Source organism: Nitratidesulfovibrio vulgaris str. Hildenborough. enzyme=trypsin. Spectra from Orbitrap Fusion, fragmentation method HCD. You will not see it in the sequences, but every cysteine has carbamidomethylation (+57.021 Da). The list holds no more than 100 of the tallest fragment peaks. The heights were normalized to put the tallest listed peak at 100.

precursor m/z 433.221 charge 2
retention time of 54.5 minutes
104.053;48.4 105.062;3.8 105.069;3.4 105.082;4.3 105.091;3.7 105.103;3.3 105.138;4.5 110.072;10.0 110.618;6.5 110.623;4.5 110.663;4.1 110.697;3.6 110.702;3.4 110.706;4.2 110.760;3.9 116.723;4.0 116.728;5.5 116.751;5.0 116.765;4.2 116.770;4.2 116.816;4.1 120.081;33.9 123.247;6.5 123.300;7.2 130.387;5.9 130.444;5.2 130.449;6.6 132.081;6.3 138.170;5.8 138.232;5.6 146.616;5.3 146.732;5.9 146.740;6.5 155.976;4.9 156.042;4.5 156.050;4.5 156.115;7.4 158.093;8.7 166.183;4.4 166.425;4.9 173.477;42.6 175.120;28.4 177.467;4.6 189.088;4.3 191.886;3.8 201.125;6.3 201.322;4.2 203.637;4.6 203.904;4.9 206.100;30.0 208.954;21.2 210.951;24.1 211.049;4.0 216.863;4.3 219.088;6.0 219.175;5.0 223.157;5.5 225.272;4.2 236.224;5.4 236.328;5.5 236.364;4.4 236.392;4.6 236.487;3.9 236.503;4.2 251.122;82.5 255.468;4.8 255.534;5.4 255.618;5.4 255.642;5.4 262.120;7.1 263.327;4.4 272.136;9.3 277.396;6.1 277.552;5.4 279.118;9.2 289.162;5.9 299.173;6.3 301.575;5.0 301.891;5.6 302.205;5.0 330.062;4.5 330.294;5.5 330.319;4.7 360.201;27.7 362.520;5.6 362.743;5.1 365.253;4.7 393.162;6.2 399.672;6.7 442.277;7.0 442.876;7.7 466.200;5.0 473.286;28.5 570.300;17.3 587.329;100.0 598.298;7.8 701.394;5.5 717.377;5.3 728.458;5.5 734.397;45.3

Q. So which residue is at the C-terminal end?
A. That is arginine (R).

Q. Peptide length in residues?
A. Peptide length = 7 residues.

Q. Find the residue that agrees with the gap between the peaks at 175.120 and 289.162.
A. Difference 114.042, in line with asparagine (N) (residue mass 114.043).

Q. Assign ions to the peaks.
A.
587.329 y5
251.122 a2
104.053 imm. M
734.397 y6
120.081 imm. F
473.286 y4
175.120 y1
360.201 y3
570.300 y5-NH3
272.136 y2-NH3
279.118 b2
158.093 y1-NH3
262.120 FN internal
299.173 NLA internal
393.162 b3
289.162 y2
717.377 y6-NH3

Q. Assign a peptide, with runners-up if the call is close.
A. MFNLANR
Posterior probability: 99%

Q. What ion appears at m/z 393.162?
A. You are looking at b3 at m/z 393.162, which corresponds to the first 3 residues (MFN), charge 1+.

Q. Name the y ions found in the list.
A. y1, y2, y3, y4, y5 and y6.

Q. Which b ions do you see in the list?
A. b2 and b3.

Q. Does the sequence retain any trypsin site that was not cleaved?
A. No.